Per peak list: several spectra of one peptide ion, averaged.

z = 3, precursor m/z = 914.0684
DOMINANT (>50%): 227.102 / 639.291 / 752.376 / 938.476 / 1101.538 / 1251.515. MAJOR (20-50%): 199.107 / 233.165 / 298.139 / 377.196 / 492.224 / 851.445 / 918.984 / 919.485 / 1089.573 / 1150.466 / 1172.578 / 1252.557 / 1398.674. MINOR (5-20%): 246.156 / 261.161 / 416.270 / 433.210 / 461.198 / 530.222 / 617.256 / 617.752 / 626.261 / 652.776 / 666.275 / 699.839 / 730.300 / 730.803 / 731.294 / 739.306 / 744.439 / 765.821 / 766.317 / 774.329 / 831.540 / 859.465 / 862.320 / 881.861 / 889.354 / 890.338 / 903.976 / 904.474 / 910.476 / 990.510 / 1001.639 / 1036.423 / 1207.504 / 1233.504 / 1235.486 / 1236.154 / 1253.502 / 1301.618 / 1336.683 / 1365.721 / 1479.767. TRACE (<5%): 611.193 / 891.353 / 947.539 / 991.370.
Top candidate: FIEAM(co2)NDDFNTPEAYSVLFDMAR - confident, 99%
PTMs: carboxylation on M5
Formula: C121H174N28O41S2
Matched intensity: 56%
Bond coverage: 12 of 22
Interpreted peaks: 752.376 -> y6, 938.476 -> y8, 639.291 -> y5, 1101.538 -> y9, 227.102 -> int(PE), 298.139 -> int(PEA), 1398.674 -> y12, 851.445 -> y7, 1172.578 -> y10, 377.196 -> y3, 492.224 -> y4, 199.107 -> int(TP), 233.165 -> a2, 1301.618 -> y11, 699.839 -> y12 2+, 261.161 -> b2, 246.156 -> y2, 461.198 -> int(PEAY)

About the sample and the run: The sample analysed here came from Escherichia coli. Peptides were fragmented with HCD.